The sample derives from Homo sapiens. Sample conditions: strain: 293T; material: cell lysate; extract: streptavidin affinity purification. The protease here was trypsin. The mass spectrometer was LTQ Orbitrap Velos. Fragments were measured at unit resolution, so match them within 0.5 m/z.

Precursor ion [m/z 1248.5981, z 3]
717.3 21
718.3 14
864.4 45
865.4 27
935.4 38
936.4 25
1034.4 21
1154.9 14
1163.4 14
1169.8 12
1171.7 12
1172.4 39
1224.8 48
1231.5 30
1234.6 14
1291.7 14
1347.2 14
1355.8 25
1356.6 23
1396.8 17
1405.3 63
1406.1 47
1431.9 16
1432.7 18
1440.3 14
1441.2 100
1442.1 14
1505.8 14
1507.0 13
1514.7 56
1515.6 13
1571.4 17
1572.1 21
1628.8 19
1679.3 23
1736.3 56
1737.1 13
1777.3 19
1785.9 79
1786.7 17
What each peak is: 1405.3 -> b24++, 1514.7 -> b26++, 1736.3 -> b30++, 864.4 -> y7, 935.4 -> y8, 865.4 -> y7 13C, 936.4 -> y8 13C, 1355.8 -> b23++, 717.3 -> y6, 1034.4 -> y9, 1628.8 -> b28++, 1571.4 -> b27++, 1234.6 -> b21++, 1163.4 -> y10
Possible sequences:
#1 EASFEYLQNEGERLLLEAMDELEVAFNNTNVR (prob. 90%)
PTMs: none
Molecular formula: C162H251N43O57S
Theoretical neutral mass: 3742.7785 Da
Precursor error: -1.6 ppm
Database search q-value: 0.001
Taxon: Homo sapiens
Neutral mass: 3742.772 Da
Stretches of unproven order: E1-E21, T29-N30, V31-R32